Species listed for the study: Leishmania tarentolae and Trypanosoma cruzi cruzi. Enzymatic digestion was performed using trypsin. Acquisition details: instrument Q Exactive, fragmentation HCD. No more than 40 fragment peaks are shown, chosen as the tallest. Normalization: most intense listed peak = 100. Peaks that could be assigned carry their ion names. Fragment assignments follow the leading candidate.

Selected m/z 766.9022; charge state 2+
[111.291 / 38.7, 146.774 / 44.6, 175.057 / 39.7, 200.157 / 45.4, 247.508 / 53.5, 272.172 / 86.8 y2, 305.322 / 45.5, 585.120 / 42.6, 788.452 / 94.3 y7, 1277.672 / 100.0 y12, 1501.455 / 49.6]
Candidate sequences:
* ASPPGFSTPPGKHPR (uncertain)